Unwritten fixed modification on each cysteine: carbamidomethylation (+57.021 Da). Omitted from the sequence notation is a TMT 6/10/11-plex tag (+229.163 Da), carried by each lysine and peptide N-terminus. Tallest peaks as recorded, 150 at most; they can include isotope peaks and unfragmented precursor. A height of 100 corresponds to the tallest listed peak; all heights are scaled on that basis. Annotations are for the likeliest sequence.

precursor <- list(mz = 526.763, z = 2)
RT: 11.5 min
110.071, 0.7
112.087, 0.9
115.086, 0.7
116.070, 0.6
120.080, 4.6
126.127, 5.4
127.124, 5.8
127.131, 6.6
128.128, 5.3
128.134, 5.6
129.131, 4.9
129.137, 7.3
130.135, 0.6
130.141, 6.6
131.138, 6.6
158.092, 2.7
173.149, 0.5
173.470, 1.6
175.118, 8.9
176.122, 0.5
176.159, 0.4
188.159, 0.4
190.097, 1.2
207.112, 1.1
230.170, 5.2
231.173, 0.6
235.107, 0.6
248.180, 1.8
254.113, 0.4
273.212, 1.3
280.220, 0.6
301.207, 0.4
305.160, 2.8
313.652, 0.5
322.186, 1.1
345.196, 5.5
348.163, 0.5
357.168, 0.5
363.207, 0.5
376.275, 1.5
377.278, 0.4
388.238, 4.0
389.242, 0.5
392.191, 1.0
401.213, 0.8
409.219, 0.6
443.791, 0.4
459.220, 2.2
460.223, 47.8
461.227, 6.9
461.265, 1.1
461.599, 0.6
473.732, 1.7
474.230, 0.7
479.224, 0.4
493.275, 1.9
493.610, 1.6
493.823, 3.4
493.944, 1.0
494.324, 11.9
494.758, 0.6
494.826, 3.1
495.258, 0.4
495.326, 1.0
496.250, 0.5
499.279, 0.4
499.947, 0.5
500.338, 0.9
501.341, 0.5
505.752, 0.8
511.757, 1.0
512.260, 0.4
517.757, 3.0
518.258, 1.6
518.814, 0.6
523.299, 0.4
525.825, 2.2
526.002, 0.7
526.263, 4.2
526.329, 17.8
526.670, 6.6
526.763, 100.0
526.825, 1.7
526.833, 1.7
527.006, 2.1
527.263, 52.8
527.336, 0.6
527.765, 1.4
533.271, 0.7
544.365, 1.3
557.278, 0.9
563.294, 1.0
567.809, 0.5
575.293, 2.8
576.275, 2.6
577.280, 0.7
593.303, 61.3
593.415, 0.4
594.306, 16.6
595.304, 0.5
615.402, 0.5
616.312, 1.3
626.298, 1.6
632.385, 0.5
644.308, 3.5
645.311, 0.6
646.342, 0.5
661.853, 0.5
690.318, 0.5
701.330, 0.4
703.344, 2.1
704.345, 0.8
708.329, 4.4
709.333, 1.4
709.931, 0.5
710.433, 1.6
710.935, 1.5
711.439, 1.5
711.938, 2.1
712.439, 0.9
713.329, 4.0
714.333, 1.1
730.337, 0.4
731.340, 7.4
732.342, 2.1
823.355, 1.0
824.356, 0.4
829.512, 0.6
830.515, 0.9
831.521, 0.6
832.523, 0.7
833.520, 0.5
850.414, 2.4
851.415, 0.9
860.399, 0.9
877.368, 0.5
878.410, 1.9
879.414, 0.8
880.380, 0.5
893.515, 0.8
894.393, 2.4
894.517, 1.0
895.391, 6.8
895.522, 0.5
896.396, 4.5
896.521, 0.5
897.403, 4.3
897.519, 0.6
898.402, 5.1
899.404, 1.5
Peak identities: y1 +R 175.118; y2 +F 322.186; y3 +S 409.219; y4 +S 496.250; y5 +P 593.303; y6 +D 708.329; b1 +D 345.196; b2 +D 460.223; b3 +P 557.278; b4 +S 644.308; b5 +S 731.340; b6 +F 878.410; y1-NH3 158.092; y2-NH3 305.160; y3-NH3 392.191; y4-NH3 479.224; y5-H2O 575.293; y5-NH3 576.275; y6-H2O 690.318; b4-H2O 626.298; b5-H2O 713.329; b6-H2O 860.399; a4 616.312; a5 703.344; a6 850.414; p-H2O 2+ 517.757; p 2+ 526.763; internal-SF-CO 207.112; internal-SF 235.107; imm. R-NH3 112.087; imm. F 120.080; whole tag 230.170; reporter ion 126.127; reporter ion 127.124; reporter ion 127.131; reporter ion 128.128; reporter ion 128.134; reporter ion 129.131; reporter ion 129.137; reporter ion 130.135; reporter ion 130.141; reporter ion 131.138; y1 isotope 176.122; whole tag isotope 231.173; b2 isotope 461.227; p-H2O 2+ isotope 518.258; y5-NH3 isotope 577.280; y5 isotope 594.306; y5 2nd isotope 595.304; b4 isotope 645.311; a5 isotope 704.345; y6 isotope 709.333; b5-H2O isotope 714.333; b5 isotope 732.342; a6 isotope 851.415; b6 isotope 879.414
Peptide call: DDPSSFR
How sure: very high, 99%
Chemical formula: C42[13C]4H70N11[15N]O16
Monoisotopic mass: 1051.5137 Da
Intensity explained: 65%
Bonds covered: 6 of 6
Source protein: Protein transport protein SEC23 (CTHT_0066370, G0SGH7)
Position in protein: 566-572
Protein's organism: Chaetomium thermophilum

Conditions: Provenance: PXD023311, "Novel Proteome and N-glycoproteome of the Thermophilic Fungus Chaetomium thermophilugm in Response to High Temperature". The sample was taken from Thermochaetoides thermophila. Sample details: strain: CGMCC 3.17990; material: mycelium; medium: CCM medium; time: 3 days growth; temperature: 30, 50 and 55 °C mixed in one TMT set; fraction: 1. The protease here was trypsin. Setup: Q Exactive Plus, HCD.